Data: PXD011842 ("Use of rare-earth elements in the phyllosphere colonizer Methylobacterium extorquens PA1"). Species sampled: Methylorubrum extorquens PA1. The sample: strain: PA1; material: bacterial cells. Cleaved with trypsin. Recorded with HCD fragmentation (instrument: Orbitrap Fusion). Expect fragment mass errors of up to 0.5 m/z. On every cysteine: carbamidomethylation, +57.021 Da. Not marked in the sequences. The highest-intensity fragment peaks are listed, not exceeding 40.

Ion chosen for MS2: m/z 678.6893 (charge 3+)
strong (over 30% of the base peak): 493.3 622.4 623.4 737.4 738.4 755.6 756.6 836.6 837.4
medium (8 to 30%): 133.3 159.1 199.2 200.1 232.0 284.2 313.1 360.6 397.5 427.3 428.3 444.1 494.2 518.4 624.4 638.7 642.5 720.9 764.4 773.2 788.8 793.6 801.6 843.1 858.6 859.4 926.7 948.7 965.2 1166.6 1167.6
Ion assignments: 737.4 y6 | 755.6 b8 | 738.4 y6 M+1 | 836.6 y7 | 622.4 y5 | 493.3 y4 | 1166.6 y11 | 1167.6 y11 M+1 | 642.5 b7 | 284.2 b3 | 494.2 y4 M+1 | 788.8 y15++ | 232.0 y2
Likeliest peptide: LGLSSALIIGGSEVDENFGR
Certainty: secure
PTMs: none; Monoisotopic mass: 2033.0429 Da; Backbone bonds with an ion: 10 of 19; Precursor neutral mass: 2033.046 Da